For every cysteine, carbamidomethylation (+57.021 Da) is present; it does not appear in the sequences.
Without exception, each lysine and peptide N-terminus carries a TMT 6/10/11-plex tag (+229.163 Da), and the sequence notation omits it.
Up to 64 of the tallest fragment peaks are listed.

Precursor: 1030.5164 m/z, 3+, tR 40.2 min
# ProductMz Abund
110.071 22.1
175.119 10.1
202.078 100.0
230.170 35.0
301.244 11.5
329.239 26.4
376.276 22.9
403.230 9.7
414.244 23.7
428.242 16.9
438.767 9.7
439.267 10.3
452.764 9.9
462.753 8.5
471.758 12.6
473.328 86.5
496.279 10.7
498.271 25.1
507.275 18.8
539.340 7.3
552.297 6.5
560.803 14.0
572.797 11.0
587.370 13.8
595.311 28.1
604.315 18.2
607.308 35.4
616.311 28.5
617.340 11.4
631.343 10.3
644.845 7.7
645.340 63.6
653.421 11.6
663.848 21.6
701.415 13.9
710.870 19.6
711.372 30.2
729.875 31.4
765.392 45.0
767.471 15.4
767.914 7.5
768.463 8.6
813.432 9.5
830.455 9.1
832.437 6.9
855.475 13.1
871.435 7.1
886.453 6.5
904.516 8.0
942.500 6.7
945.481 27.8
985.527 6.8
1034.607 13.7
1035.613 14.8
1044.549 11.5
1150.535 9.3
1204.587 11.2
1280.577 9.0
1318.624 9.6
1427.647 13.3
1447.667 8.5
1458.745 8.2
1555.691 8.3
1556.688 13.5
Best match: FMHPISAMSLNALENCVDENNPK
Conf.: 99%
Other possibilities: n/a
Molecular formula: C127[13C]8H215N33[15N]2O41S3
Calculated mass: 3088.5186 Da
Bonds covered: 18 of 22
Peptide ends: one end was not made by the enzyme
Order not shown by the fragments: F1-H3, P4-I5, L10-N11
Explained peaks:
mz,ion
110.07,imm(H)
230.17,tag ion
376.28,y1
428.24,b5 2+
462.75,b6-H2O 2+
471.76,b6 2+
473.33,y2
498.27,b7-H2O 2+
507.28,b7 2+
572.80,b8 2+
587.37,y3
607.31,b9-H2O 2+
616.31,b9 2+
617.34,a3
645.34,b3
663.85,b10-H2O 2+
701.42,y4
729.88,b11 2+
765.39,b12 2+
813.43,y5-NH3
830.46,y5
855.48,b5
886.45,b14 2+
942.50,b6
945.48,y6
1044.55,y7
1204.59,y8
1318.62,y9
1447.67,y10
1458.75,b11

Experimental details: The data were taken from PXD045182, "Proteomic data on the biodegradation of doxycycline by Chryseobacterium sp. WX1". The sample was taken from Chryseobacterium sp. P567. Experimental condition: strain: WX1; material: cells; time: 24 h; medium: doxycycline degradation medium. The digesting enzyme was trypsin. Instrument: Orbitrap Exploris 480 (fragmentation by HCD).